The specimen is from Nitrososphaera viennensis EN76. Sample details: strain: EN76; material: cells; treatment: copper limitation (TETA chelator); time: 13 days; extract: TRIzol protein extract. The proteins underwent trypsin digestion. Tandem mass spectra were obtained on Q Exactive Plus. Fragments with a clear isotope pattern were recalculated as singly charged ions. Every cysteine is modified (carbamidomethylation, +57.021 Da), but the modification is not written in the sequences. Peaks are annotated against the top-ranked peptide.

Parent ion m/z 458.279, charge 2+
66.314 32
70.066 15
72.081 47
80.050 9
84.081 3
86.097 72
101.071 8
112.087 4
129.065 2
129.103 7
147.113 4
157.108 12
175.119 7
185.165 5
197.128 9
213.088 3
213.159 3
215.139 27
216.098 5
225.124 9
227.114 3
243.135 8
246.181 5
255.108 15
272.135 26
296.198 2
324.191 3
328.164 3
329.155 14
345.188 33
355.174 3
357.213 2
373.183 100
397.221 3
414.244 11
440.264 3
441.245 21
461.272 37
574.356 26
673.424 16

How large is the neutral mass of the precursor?
That works out to 914.543 Da: (m/z − 1.00728) × 2.

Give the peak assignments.
72.081: immonium V
84.081: immonium K-NH3
86.097: immonium L/I
101.071: immonium Q
129.103: y1-H2O
147.113: y1
185.165: int LV-CO
213.159: int LV
215.139: a2
216.098: int SQ
225.124: b2-H2O
243.135: b2
246.181: y2
324.191: b3-H2O
357.213: y3-NH3
461.272: y4
574.356: y5
673.424: y6

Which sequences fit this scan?
ELVISQVK
How sure: 0.99
Next best: none